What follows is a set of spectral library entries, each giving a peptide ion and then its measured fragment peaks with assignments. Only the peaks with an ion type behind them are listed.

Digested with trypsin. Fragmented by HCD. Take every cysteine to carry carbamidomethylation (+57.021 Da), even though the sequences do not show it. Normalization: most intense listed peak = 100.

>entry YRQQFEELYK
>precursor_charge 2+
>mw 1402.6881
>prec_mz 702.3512
m/z	int (%)	annotation
129.102	52.8	y1-H2O+
130.087	28.1	y1-NH3+
136.076	63.7	imm(Y)
147.113	51.2	y1+
303.146	7.7	b2-NH3+
310.177	54.0	y2+
423.260	20.8	y3+
693.843	8.2	prec-NH3++
723.356	8.0	b5+
852.397	20.4	b6+
981.442	100.0	b7+
1066.533	22.8	a8+
1094.527	71.1	b8+
1229.593	20.4	a9+
1257.591	27.0	b9+
Est. probability: 99%

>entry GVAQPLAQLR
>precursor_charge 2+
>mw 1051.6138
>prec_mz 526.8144
m/z	int (%)	annotation
101.071	5.1	imm(Q)
129.102	48.1	a2+
157.097	18.5	b2+
175.119	19.7	y1+
228.134	14.5	b3+
288.203	7.2	y2+
349.221	9.6	y6++
416.262	2.6	y3+
487.298	11.4	y4+
600.382	9.3	y5+
680.405	4.7	y6-NH3+
697.435	100.0	y6+
808.465	6.5	y7-NH3+
825.493	4.4	y7+
896.528	11.5	y8+
Est. probability: 99%

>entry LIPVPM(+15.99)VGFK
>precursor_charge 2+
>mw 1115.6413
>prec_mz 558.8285
m/z	int (%)	annotation
120.081	36.9	imm(F)
129.102	15.2	y1-H2O+
199.181	49.1	a2+
227.176	11.6	b2+
344.164	3.7	internal VPM(+15.99)
347.683	16.2	y6++
351.203	5.8	y3+
445.742	4.3	y8++
450.271	4.9	y4+
630.362	58.3	y6-CH4SO+
694.359	100.0	y6+
793.431	4.0	y7+
826.479	20.4	y8-CH4SO+
890.476	22.7	y8+
Est. probability: 99%

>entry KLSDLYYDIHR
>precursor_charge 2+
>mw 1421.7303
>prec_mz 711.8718
m/z	int (%)	annotation
101.108	4.8	a1+
110.072	4.3	imm(H)
136.076	12.3	imm(Y)
175.119	41.7	y1+
214.191	3.9	a2+
224.176	9.3	b2-H2O+
225.160	3.4	b2-NH3+
242.186	11.2	b2+
295.151	3.4	y2-NH3+
298.140	2.8	internal LSD-H2O
312.177	10.5	y2+
316.151	10.9	internal LSD
329.218	4.5	b3+
425.262	46.9	y3+
444.244	12.7	b4+
540.289	13.4	y4+
703.352	36.5	y5+
866.416	54.2	y6+
979.499	44.5	y7+
998.479	4.1	b8+
1077.504	3.5	y8-NH3+
1094.529	16.5	y8+
1163.545	9.3	y9-H2O+
1181.559	100.0	y9+
1294.640	41.2	y10+
Est. probability: 99%